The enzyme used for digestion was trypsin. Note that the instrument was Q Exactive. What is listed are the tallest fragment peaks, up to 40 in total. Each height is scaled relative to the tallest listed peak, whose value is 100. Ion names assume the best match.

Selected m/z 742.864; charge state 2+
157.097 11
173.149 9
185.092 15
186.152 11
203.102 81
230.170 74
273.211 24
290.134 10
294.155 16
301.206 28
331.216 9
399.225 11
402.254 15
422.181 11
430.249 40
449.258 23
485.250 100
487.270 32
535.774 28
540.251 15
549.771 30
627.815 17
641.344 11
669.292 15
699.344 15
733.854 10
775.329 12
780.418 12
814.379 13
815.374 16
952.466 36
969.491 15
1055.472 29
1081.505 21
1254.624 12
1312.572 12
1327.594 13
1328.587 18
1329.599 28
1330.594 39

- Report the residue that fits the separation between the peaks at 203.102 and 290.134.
  The residue matching the gap of 87.032 is serine (S), residue mass 87.032.

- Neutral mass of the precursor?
  The neutral mass is 1483.713 Da, from (m/z − 1.00728) × 2.

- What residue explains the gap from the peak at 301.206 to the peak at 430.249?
  The gap comes to 129.043. The residue that fits is glutamate (E), residue mass 129.043.

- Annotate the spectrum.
  203.10 y2+ +PS; 290.13 y3+ +S; 1055.47 y11+; 301.21 b1+ +(+229.16)-A; 430.25 b2+ +E; 487.27 b3+ +G; 641.34 b5+ +PG; 399.23 b6++ +R; 969.49 b8+ +GD; 485.25 b8++; 549.77 b9++ +E; 185.09 y2-H2O+; 780.42 b6-NH3+; 952.47 b8-NH3+; 1081.51 b9-NH3+; 273.21 a1+; 402.25 a2+; 733.85 parent-H2O++; 230.17 tag ion

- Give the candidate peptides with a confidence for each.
  (+229.16)-AEGPGRGDEPSPS
Estimated confidence: 0.99

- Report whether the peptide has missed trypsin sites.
  1; cleavage was missed after R6.

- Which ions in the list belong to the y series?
  y2, y3 and y11.